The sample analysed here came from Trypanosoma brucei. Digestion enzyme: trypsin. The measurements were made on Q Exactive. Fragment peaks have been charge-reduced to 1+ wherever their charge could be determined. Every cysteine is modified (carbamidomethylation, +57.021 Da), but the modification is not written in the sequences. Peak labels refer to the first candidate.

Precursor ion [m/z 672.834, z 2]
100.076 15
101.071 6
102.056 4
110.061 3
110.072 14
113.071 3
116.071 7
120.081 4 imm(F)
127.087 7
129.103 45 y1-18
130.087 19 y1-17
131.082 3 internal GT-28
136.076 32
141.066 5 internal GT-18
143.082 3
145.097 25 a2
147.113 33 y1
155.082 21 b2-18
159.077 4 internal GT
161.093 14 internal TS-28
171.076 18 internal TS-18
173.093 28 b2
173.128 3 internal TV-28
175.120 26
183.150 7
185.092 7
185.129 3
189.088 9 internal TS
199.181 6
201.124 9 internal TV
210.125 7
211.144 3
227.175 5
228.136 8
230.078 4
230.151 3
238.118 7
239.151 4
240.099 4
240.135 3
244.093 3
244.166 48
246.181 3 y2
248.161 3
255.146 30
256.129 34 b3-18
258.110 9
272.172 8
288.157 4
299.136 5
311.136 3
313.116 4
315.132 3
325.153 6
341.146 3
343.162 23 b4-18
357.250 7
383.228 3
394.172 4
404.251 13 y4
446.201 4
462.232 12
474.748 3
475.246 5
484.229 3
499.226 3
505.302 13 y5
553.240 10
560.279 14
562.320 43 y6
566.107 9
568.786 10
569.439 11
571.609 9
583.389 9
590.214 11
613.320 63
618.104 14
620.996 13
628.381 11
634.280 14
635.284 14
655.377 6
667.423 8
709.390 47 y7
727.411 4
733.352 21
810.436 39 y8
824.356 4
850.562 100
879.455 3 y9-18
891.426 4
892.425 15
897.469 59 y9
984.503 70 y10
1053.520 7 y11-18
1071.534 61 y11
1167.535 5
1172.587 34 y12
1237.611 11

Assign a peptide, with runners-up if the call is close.
ATTSSSTFGTGTVK, 0.99

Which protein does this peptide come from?
Armadillo/beta-catenin-like repeat (Tb10.61.2450, Q388H0), residues 996 to 1009.

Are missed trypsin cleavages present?
Missed cleavages: none.

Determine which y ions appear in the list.
y1, y2, y4, y5, y6, y7, y8, y9, y10, y11 and y12.

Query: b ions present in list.
b2.